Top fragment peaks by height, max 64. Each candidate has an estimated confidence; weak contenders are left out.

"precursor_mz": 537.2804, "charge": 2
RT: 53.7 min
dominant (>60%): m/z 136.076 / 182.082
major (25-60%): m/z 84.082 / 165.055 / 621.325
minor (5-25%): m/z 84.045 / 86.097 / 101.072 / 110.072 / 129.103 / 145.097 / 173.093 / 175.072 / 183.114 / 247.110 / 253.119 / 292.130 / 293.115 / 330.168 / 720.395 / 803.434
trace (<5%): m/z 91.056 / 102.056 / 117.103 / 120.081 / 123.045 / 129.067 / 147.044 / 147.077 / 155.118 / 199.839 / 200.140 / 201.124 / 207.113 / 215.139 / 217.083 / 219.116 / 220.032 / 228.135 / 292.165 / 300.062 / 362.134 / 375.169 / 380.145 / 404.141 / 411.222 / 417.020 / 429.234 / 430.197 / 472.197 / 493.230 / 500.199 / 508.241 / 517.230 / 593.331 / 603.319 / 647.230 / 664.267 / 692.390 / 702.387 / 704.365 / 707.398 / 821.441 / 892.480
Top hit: KYSELVTAY, probability 99%
Mods: none; Elemental formula: C50H76N10O16; Theoretical neutral mass: 1072.5441 Da; Explained intensity: 69%; Residues the ladder does not order: K1-Y2, S3-E4
Labelled peaks:
* 84.045 = immonium E-H2O
* 84.082 = immonium K-NH3
* 86.097 = immonium L/I
* 102.056 = immonium E
* 136.076 = immonium Y
* 145.097 = int. TA-CO
* 173.093 = int. TA
* 182.082 = y1
* 183.114 = int. VT-H2O
* 201.124 = int. VT
* 217.083 = int. SE
* 253.119 = y2
* 292.165 = b2
* 330.168 = int. SEL
* 362.134 = int. YSE-H2O
* 380.145 = int. YSE
* 411.222 = b7²⁺
* 429.234 = int. SELV
* 493.230 = int. YSEL
* 508.241 = b4
* 593.331 = a5
* 603.319 = b5-H2O
* 621.325 = b5
* 702.387 = b6-H2O
* 720.395 = b6
* 803.434 = b7-H2O
* 821.441 = b7
* 892.480 = b8

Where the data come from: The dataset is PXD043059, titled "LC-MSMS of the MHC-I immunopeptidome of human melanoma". This sample is of Homo sapiens origin. Sample details: extract: MHC class I immunoprecipitated peptides. There was no protease digestion in this experiment. Measured on orbitrap.